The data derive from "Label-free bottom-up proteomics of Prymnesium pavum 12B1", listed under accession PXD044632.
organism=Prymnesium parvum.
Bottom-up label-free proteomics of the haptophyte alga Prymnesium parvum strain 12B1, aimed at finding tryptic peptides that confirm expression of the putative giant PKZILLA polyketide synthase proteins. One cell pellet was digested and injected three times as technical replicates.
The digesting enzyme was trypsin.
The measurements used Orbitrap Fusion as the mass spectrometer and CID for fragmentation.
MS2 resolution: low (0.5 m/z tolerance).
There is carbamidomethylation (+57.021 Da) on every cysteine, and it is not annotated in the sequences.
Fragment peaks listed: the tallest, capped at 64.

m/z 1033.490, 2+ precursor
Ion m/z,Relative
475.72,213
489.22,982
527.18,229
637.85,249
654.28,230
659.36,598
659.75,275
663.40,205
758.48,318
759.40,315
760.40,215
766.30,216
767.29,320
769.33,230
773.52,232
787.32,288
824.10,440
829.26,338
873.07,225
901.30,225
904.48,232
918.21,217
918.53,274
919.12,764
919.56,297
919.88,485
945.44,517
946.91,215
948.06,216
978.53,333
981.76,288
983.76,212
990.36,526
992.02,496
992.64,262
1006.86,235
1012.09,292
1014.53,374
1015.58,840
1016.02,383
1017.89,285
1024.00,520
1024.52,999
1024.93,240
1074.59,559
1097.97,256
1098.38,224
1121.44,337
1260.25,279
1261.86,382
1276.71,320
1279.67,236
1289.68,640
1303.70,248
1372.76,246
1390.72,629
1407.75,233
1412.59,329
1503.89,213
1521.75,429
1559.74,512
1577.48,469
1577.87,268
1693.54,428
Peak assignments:
y4	489.22
y6	659.36
y7	787.32
y9	945.44
y10	1074.59
y12	1289.68
y13	1390.72
y14	1521.75
y16	1693.54
b9	992.64
b10	1121.44
b12	1279.67
b13	1407.75
b15	1577.87
y7-H2O	769.33
b5-H2O	527.18
b15-H2O	1559.74
prec-H2O 2+	1024.52
Match: QMLTAMTSQEGTQGIEVNK (confidence 0.99)
PTMs: none
Chemical formula: C84H144N24O32S2
Calculated mass: 2064.9820 Da
Share of listed intensity explained: 36%
Cleavages seen: 9 of 18
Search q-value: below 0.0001
Taxon: Prymnesium parvum
Observed mass: 2064.965 Da
Residues the ladder does not order: Q1-L3, T4-A5, S8-Q9, G11-T12, G14-I15, E16-K19